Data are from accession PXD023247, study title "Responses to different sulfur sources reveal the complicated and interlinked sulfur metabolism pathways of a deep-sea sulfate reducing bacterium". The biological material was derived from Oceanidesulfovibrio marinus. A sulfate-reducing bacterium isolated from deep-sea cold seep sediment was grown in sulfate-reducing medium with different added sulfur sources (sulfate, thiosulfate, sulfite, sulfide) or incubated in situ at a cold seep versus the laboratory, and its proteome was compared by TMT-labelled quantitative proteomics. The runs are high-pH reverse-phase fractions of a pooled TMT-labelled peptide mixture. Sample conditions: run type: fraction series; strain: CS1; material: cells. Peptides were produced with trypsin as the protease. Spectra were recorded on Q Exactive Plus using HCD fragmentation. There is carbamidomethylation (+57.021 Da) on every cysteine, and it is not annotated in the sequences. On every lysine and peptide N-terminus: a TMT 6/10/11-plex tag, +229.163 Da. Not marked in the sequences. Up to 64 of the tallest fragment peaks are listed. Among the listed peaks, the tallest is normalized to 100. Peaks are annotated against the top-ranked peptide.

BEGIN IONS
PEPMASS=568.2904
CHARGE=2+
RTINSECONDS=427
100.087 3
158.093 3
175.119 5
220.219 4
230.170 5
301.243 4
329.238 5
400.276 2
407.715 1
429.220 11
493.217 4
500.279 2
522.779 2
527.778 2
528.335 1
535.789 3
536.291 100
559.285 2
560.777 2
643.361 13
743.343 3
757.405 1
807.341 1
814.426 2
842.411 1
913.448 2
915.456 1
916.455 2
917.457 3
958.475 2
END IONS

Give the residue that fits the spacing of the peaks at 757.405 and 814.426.
A gap of 57.021 fits glycine (G), residue mass 57.021.

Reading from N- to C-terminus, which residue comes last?
R (arginine).

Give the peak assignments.
y1-NH3 (158.093); y1 (175.119); intact tag (230.170); a1 (301.243); b1 (329.238); b2 (400.276); y4-CH4SO (429.220); y4 (493.217); b3 (528.335); prec-CH4SO²⁺ (536.291); prec-H2O²⁺ (559.285); b4 (643.361); y7-CH4SO (743.343); b5 (757.405); y7 (807.341); b6 (814.426)

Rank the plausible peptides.
  VAQDNGM(ox)R	0.99

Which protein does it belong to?
Small ribosomal subunit protein uS11 (rpsK, A0A6P1ZCP9), residues 73 to 80.

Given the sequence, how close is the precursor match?
The error is +0.7 ppm relative to the theoretical m/z of 568.2900.